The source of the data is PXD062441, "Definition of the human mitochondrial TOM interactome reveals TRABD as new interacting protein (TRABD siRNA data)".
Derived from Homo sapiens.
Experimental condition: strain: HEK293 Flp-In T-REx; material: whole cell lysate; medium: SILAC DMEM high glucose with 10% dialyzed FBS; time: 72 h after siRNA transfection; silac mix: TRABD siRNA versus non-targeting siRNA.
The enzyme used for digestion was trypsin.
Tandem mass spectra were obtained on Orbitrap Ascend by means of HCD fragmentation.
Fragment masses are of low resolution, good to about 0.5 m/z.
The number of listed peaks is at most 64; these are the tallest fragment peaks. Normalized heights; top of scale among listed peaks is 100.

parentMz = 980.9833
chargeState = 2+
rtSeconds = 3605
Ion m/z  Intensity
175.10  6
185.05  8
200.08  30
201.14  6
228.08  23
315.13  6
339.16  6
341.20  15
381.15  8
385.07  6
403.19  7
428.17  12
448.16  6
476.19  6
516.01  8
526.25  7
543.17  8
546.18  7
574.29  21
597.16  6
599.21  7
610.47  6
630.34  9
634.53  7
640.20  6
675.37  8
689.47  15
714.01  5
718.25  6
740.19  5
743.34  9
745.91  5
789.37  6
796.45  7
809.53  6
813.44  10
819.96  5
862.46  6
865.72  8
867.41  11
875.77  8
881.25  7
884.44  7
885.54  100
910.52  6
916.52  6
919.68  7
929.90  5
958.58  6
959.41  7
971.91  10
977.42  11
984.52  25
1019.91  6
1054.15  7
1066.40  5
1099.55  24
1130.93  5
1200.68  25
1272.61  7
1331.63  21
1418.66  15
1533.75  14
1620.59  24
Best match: (+57.02)-GLLSDSMTDVPVDTGVAAR
Estimated confidence: 0.70
Close rivals: n/a
Identified fragments: {"175.10": "y1", "574.29": "y6", "689.47": "y7", "885.54": "y9", "984.52": "y10", "1099.55": "y11", "1200.68": "y12", "1331.63": "y13", "1418.66": "y14", "1533.75": "y15", "1620.59": "y16", "228.08": "b2", "341.20": "b3", "428.17": "b4", "543.17": "b5", "630.34": "b6", "862.46": "b8", "977.42": "b9", "1272.61": "b12", "526.25": "b5-NH3", "743.34": "b7-H2O", "959.41": "b9-H2O", "200.08": "a2", "867.41": "y9-H2O or y17^2+", "971.91": "precursor-H2O^2+"}